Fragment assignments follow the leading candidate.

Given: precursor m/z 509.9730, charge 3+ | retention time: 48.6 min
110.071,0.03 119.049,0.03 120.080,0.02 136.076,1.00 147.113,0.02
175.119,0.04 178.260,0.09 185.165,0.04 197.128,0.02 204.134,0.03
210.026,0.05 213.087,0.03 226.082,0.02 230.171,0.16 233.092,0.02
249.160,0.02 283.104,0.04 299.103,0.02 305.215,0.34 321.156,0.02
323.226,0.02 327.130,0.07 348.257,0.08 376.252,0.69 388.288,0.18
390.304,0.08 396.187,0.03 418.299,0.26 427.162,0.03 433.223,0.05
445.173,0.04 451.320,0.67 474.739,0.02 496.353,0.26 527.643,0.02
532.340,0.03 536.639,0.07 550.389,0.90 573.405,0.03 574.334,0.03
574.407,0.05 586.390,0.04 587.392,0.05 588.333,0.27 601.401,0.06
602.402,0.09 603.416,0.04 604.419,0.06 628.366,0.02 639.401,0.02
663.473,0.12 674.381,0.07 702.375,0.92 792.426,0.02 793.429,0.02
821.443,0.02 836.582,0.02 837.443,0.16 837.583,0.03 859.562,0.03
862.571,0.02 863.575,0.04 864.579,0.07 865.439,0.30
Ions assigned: 136.076 [imm. Y], 213.087 [int(PD)], 305.215 [intact tag], 327.130 [int(PDN)], 348.257 [a(1)], 376.252 [b(1)], 451.320 [y(1)], 550.389 [y(2)], 588.333 [b(3)], 663.473 [y(3)], 674.381 [a(4)], 702.375 [b(4)], 837.443 [a(5)], 865.439 [b(5)]
Interpretation: [TMTpro]-APDNYIVK[TMTpro] (prob. 0.99)
Modifications: a TMTpro tag on the N-terminus and a TMTpro tag on K8; Formula: C58[13C]14H116N12[15N]4O19; Monoisotopic mass: 1526.8954 Da; Precursor error: +1.2 ppm; Intensity explained: 69%; Bond coverage: 6 of 7; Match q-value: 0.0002

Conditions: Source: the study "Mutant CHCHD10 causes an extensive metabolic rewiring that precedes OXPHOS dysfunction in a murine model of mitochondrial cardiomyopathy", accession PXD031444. Species: Mus musculus. Conditions of this sample: material: heart. Proteins were cut into peptides with trypsin. Run on Orbitrap Fusion Lumos, fragmented with HCD.